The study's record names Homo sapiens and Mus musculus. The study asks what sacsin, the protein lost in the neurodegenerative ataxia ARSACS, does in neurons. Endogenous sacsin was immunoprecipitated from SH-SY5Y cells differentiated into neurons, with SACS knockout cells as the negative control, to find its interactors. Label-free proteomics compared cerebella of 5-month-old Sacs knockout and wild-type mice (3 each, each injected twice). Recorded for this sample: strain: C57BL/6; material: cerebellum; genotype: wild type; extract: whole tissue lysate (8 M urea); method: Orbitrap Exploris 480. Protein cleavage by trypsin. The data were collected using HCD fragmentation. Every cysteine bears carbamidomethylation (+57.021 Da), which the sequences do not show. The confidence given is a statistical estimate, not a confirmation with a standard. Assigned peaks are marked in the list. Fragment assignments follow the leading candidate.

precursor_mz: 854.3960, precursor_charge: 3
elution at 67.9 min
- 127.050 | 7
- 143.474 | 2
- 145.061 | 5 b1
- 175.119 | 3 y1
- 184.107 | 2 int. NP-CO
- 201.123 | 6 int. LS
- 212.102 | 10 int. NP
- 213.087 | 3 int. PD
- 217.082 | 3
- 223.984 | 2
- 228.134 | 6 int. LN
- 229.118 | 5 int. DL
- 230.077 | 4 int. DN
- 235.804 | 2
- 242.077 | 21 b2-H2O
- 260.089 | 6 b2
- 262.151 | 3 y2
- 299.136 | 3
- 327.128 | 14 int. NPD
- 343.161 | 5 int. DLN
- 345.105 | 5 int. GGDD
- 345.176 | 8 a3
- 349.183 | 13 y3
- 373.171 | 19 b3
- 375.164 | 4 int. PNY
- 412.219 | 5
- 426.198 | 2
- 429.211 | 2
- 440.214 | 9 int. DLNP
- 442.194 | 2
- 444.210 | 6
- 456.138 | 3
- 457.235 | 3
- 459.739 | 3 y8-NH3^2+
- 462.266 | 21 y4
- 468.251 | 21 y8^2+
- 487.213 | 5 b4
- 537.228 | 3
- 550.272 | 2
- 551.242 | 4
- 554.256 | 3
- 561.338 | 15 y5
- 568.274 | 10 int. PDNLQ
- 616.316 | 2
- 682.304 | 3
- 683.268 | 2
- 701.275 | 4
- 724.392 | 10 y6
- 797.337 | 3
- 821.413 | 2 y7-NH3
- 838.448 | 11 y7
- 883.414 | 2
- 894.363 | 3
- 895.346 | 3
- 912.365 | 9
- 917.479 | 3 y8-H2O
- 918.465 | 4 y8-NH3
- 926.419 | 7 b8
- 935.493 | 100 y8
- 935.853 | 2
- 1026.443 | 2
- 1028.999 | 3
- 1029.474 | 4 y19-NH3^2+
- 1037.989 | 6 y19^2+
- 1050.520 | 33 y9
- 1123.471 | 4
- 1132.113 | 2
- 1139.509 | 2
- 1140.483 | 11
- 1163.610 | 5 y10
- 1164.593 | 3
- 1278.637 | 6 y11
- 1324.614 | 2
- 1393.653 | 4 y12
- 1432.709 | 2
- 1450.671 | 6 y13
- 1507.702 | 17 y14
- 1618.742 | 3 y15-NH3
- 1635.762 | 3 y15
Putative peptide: [Carbamyl]-TDLNPDNLQGGDDLDPNYVLSSR
Posterior probability: 0.90
Error: -0.6 ppm
Matched intensity: 79%
Neutral mass: 2560.166 Da
Order taken from the database: P5-L8